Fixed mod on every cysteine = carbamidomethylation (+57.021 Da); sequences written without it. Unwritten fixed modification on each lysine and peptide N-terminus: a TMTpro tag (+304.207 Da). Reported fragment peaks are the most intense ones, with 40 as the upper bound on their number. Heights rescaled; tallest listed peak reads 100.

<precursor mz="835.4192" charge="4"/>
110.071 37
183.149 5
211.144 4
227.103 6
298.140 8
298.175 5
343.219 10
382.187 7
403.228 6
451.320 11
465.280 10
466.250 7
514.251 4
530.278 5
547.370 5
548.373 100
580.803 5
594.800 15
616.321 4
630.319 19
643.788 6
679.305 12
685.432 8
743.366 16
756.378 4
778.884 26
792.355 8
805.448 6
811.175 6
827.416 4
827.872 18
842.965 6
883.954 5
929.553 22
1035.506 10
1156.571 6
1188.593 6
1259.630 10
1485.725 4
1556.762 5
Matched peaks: y1 451.32 | y2 548.37 | y3 685.43 | y3++ 343.22 | y5 929.55 | y5++ 465.28 | y12++ 842.97 | b4 805.45 | b4++ 403.23 | b8++ 643.79 | b9++ 679.31 | b11++ 792.36 | b12++ 827.87 | b6-H3PO4++ 466.25 | b7-H3PO4++ 530.28 | b8-H3PO4 1188.59 | b8-H3PO4++ 594.80 | b9-H3PO4 1259.63 | b9-H3PO4++ 630.32 | b11-H3PO4 1485.73 | b11-H3PO4++ 743.37 | b12-H3PO4 1556.76 | b12-H3PO4++ 778.88 | b13-H3PO4++ 827.42 | b14-H3PO4++ 883.95 | b17-H3PO4++ 1035.51 | b19-H3PO4++ 1156.57 | internal PL-CO 183.15 | internal PL 211.14 | internal PE 227.10 | internal EAP 298.14 | internal PLS 298.18 | internal PFH 382.19 | internal PLSSE 514.25 | Imm-H 110.07
Call: TRQDGS(+79.97)QEAPEAPLSSELEPFHPK
Probability correct: 0.99
Modified residues: phosphorylation on S6
Elemental formula: C130[13C]14H227N34[15N]4O50P
Theoretical neutral mass: 3337.6477 Da
Error: -0.0 ppm
Matched intensity: 95%
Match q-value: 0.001
Protein: Mediator of DNA damage checkpoint protein 1 (MDC1, Q14676)
Location: 1081-1104
Protein's organism: Homo sapiens

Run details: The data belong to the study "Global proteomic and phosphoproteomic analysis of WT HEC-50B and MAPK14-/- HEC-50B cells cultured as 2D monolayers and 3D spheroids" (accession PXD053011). The material is from Homo sapiens. The study asks how 3D spheroid culture, which mimics malignant peritoneal effusion, changes the proteome and phosphoproteome of high grade endometrial carcinoma cells, and whether the kinase MAPK14 (p38a) is needed for these changes. Wild type and MAPK14 knockout HEC-50B cells were grown as 2D monolayers or 3D spheroids for 12 days in biological triplicate, then TMTpro 16plex labelled and pooled. These runs are the phosphopeptide-enriched fractions of the pooled plex. Experimental condition: strain: HEC-50B; material: cells; time: 12 days culture; extract: phosphopeptides (Fe-NTA enrichment); mixed conditions: wild type and MAPK14 knockout, 2D monolayer and 3D spheroid; fraction: 2. Proteins were subjected to digestion with trypsin. How were the spectra acquired? On Orbitrap Exploris 480, using HCD.